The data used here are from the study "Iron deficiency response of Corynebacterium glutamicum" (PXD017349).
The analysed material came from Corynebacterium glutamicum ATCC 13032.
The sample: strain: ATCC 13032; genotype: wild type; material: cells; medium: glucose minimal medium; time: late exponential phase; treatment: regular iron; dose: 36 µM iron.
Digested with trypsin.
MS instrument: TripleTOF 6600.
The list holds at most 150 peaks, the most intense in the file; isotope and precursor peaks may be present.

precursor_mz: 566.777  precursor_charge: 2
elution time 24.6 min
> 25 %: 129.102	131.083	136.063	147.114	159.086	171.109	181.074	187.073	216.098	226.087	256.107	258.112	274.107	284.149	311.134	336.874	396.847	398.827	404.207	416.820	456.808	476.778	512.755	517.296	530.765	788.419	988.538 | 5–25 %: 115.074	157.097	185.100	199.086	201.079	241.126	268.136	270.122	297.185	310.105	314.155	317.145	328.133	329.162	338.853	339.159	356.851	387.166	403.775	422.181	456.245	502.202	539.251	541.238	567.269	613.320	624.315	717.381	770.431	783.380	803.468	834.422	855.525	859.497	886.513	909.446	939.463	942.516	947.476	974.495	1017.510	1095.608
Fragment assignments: 129.102 y1-H2O | 131.083 a2 | 147.114 y1 | 274.107 b3 | 404.207 y4 | 517.296 y5 | 717.381 y7 | 788.419 y8 | 974.495 y10
Match: SADAAAELAGEK - 99%
Formula: C46H77N13O20 | Theoretical neutral mass: 1131.5408 Da | Cleavages seen: 7 of 11 | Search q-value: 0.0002 | Observed mass: 1131.539 Da | Order not fixed by the main ion series: S1-A2, A6-E7, A9-E11